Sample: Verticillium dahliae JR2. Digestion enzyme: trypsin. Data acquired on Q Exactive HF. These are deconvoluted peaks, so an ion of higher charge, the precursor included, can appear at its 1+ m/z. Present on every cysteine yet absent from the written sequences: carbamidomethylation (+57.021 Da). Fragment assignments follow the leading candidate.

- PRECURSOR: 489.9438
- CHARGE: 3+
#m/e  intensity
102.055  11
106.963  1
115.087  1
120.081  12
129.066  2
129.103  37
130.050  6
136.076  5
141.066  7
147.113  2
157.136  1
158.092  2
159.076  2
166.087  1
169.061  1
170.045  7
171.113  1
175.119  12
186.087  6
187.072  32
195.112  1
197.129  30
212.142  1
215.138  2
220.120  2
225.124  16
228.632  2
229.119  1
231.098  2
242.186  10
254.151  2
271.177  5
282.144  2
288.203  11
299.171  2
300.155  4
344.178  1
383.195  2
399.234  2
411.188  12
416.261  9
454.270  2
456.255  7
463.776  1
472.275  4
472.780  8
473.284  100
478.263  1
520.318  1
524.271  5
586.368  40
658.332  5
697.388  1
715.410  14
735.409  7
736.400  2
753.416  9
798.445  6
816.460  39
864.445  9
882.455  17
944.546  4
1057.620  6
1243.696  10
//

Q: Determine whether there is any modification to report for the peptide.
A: Affirmative: cyclisation to pyroglutamate on the N-terminus.

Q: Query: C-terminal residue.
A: R = arginine.

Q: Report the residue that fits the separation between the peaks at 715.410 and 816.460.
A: The interval measures 101.050 and matches threonine (T), residue mass 101.048.

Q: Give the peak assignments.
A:
102.055,imm. E
158.092,y1-NH3
159.076,int(GE-CO)
169.061,int(GE-H2O)
171.113,int(LG)
175.119,y1
186.087,int(GQ)
187.072,int(GE)
197.129,a2
225.124,b2
228.632,y4-NH3++
231.098,int(TE)
242.186,int(LK)
254.151,a3
271.177,y2-NH3
282.144,b3
288.203,y2
299.171,int(LGQ)
300.155,int(LGE)
383.195,a4
399.234,y3-NH3
411.188,b4
416.261,y3
456.255,y4-NH3
463.776,y8-H2O++
472.275,int(ELKT)
472.780,y8++
473.284,y4
520.318,y9-H2O++
524.271,b5
586.368,y5
715.410,y6
735.409,b7-H2O
753.416,b7
798.445,y7-H2O
816.460,y7
864.445,b8-H2O
882.455,b8
944.546,y8
1243.696,y11

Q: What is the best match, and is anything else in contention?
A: [Gln->pyro-Glu]-QLGELKTELGQLR
Estimated probability: 99%

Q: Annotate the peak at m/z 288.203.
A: The peak at m/z 288.203 is assigned to y2, which represents the last 2 residues (LR), charge 1+.

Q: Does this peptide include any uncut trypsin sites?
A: Count: 1. Location: after K6.

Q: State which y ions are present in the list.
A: y1, y2, y3, y4, y5, y6, y7, y8 and y11.

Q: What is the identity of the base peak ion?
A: The peak at m/z 473.284 is the ion y4, which here means the last 4 residues (GQLR), charge 1+.